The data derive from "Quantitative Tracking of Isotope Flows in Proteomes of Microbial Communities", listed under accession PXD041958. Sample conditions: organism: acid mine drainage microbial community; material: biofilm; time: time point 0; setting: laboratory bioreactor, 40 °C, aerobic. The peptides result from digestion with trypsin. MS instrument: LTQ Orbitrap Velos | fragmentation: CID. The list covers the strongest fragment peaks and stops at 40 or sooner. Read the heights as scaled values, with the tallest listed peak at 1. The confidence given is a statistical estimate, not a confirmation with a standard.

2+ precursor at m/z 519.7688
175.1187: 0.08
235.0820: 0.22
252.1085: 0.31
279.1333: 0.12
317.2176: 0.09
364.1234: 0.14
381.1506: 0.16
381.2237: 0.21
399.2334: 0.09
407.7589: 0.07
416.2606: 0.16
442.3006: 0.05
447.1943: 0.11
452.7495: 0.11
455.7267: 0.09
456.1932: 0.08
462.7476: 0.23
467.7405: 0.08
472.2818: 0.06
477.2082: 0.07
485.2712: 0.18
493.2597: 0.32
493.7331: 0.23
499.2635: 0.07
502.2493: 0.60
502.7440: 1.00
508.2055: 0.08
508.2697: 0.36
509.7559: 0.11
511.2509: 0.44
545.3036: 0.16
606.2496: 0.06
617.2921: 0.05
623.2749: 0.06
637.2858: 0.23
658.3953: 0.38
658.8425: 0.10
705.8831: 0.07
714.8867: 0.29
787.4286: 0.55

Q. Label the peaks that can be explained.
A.
| m/z | ion |
|---|---|
| 787.43 | y6 |
| 511.25 | parent-NH3^2 |
| 252.11 | b2 |
| 462.75 | y7^2 |
| 235.08 | b2-NH3 |
| 416.26 | y3 |
| 381.15 | b3 |
| 545.30 | y4 |
| 364.12 | b3-NH3 |
| 399.23 | y3-NH3 |
| 175.12 | y1 |
| 477.21 | b4-NH3 |
| 623.27 | b5 |
| 606.25 | b5-NH3 |

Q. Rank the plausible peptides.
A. NHELELQR (almost certain, 99%)